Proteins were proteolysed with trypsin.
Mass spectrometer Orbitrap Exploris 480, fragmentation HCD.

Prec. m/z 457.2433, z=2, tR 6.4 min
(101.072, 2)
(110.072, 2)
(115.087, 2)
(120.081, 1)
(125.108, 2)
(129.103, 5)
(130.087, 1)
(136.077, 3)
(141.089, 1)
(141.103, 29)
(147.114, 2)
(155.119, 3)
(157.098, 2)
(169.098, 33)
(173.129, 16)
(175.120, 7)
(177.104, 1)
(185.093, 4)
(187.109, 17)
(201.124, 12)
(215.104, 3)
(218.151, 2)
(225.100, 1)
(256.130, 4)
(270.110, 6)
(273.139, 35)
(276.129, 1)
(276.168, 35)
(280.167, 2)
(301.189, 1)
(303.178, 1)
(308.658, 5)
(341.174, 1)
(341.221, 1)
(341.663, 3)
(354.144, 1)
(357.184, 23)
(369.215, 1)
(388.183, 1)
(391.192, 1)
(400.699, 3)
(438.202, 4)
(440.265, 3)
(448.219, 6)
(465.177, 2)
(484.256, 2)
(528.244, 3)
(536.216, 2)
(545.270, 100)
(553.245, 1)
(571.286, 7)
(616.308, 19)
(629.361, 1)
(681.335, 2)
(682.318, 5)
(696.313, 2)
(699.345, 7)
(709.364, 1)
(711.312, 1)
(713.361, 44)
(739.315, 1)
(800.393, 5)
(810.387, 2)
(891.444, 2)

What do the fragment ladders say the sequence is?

Precursor m/z 457.2433 at 2+ works out to 912.472 Da neutral mass.

The y series is read from the C-terminus and starts from water plus a proton (19.018):
y1 175.120: +156.102 = R
y2 276.168: +101.048 = T
y3 391.192: +115.024 = D
y4 448.219: +57.027 = G
y5 545.270: +97.051 = P
y6 616.308: +71.038 = A
y7 713.361: +97.053 = P
y8 800.393: +87.032 = S
Difference between MH+ and the last y ion: 113.09 = L/I

Here is the b series, read from the N-terminus and starting from a proton (1.007):
b2 201.124: +200.117 = possibly L/I + S, or T + V
b4 369.215: +168.091 = possibly A + P

The matched peptide is LSPAPGDTR, calculated mass 912.466 Da. These steps cannot tell L from I.

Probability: 0.99
Marked peaks:
141.103 internal PA-CO
157.098 internal SP-CO
169.098 internal PA
173.129 a2
175.120 y1
185.093 internal SP
201.124 b2
256.130 internal SPA
270.110 internal PGD
273.139 y5++
276.168 y2
280.167 b3-H2O
308.658 y6++
341.221 a4
357.184 y7++
369.215 b4
391.192 y3
400.699 y8++
438.202 internal PAPGD
448.219 y4
528.244 y5-NH3
545.270 y5
616.308 y6
713.361 y7
800.393 y8